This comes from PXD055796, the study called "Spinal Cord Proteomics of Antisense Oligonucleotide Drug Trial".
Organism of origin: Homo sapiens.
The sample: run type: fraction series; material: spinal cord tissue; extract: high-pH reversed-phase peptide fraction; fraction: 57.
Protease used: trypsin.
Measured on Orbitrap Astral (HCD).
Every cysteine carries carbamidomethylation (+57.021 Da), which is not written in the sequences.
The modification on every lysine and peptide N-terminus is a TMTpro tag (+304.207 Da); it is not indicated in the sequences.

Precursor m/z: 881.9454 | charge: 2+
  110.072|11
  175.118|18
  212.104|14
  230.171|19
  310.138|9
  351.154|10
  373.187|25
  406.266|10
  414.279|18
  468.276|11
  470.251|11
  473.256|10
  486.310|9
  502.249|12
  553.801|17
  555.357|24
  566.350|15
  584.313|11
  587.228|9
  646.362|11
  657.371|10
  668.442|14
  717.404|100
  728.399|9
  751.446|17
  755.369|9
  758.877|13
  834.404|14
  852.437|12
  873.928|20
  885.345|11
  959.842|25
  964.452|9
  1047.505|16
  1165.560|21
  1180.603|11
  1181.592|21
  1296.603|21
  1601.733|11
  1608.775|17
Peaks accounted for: [(175.12, "y1 +R"), (717.40, "y7"), (468.28, "b1 +Y"), (834.40, "b4 +DNH"), (310.14, "int PDP"), (373.19, "int PAFG"), (110.07, "imm. H")]
Potential peptides:
1. YDNHPDPAFGVAR	90%
Modified residues: only the fixed ones
Chemical formula: C73[13C]7H116N20[15N]2O23
Theoretical neutral mass: 1761.8759 Da
Error: +0.2 ppm
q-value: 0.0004
Residues the ladder does not order: D2-H4, P5-D6, P7-A12